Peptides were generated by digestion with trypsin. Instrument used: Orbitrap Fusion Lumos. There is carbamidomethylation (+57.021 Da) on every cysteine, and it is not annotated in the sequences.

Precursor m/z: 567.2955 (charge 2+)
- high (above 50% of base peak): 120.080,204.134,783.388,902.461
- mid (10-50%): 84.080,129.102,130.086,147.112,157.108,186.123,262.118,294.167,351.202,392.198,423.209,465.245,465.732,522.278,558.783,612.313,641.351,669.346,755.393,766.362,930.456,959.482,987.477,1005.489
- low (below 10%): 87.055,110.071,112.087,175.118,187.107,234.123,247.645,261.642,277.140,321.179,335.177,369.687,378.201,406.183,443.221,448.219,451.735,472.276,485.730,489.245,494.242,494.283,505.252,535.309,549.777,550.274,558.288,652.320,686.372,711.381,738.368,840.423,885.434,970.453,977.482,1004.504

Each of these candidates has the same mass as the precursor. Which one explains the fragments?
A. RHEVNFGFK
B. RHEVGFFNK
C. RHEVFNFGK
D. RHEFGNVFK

The answer is RHEVFNFGK, option C.

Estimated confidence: confident, 99%
Marked peaks:
m/z 147.112: y1
m/z 204.134: y2
m/z 351.202: y3
m/z 465.245: y4
m/z 612.313: y5
m/z 711.381: y6
m/z 840.423: y7
m/z 977.482: y8
m/z 489.245: y8^2+
m/z 294.167: b2
m/z 423.209: b3
m/z 522.278: b4
m/z 261.642: b4^2+
m/z 669.346: b5
m/z 335.177: b5^2+
m/z 783.388: b6
m/z 392.198: b6^2+
m/z 930.456: b7
m/z 465.732: b7^2+
m/z 987.477: b8
m/z 494.242: b8^2+
m/z 129.102: y1-H2O
m/z 130.086: y1-NH3
m/z 186.123: y2-H2O
m/z 187.107: y2-NH3
m/z 448.219: y4-NH3
m/z 277.140: b2-NH3
m/z 406.183: b3-NH3
m/z 505.252: b4-NH3
m/z 652.320: b5-NH3
m/z 766.362: b6-NH3
m/z 970.453: b8-NH3
m/z 485.730: b8-NH3^2+
m/z 494.283: a4
m/z 641.351: a5
m/z 755.393: a6
m/z 902.461: a7
m/z 959.482: a8
m/z 558.288: precursor-H2O^2+
m/z 558.783: precursor-NH3^2+
m/z 234.123: internal FN-CO
m/z 262.118: internal FN
m/z 84.080: imm(K-NH3)
m/z 87.055: imm(N)
m/z 110.071: imm(H)
m/z 112.087: imm(R-NH3)
m/z 120.080: imm(F)